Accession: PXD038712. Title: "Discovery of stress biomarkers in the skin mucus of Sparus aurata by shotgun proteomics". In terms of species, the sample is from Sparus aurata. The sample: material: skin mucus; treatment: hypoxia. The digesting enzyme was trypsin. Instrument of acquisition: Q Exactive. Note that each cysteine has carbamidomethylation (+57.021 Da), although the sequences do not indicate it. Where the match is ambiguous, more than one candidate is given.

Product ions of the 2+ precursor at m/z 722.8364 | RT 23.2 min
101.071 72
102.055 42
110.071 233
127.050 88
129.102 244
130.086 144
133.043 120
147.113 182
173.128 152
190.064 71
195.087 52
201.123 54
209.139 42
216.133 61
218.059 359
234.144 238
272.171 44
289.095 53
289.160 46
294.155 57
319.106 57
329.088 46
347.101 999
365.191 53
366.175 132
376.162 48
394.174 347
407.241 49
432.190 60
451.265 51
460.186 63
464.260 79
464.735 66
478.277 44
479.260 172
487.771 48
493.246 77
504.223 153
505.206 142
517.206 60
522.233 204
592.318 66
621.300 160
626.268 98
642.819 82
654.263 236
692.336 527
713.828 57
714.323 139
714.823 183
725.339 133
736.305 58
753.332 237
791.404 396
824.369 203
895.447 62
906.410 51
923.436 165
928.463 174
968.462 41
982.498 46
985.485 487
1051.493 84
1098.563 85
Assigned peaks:
347.101  b3
692.336  y6
985.485  y9
791.404  y7
218.059  b2
394.174  y3
129.102  y1-H2O
234.144  y2
753.332  b7
654.263  b6
110.071  immonium H
522.233  y4
824.369  b8
714.823  p-NH3^2 M+1
147.113  y1
928.463  y8
923.436  b9
621.300  y5
504.223  y4-H2O
130.086  y1-NH3
505.206  y4-NH3
714.323  p-NH3^2
725.339  a7
133.043  a1
626.268  a6
1098.563  y10
1051.493  b10
642.819  y12^2
493.246  y9^2
101.071  immonium Q
190.064  a2
464.735  y8^2
460.186  b4
895.447  a9
216.133  y2-H2O
432.190  a4
517.206  b5
319.106  a3
713.828  p-H2O^2
294.155  int GHV
289.095  int QC
365.191  int GHVA
195.087  int GH
407.241  int IGHV
376.162  y3-H2O
329.088  b3-H2O
102.055  immonium E
968.462  y9-NH3
Top candidate: CGEIGHVAVQCSK
How sure: near certain, 99%
Mods: only the fixed ones
Molecular formula: C58H97N19O20S2
Theoretical neutral mass: 1443.6599 Da
Mass error: -1.1 ppm
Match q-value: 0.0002
From protein: CCHC-type zinc finger, nucleic acid binding protein a (ZCCHC13, A0A671VZK3)
Position in protein: 133-145
Organism: Sparus aurata
Residues whose order the peaks leave open: none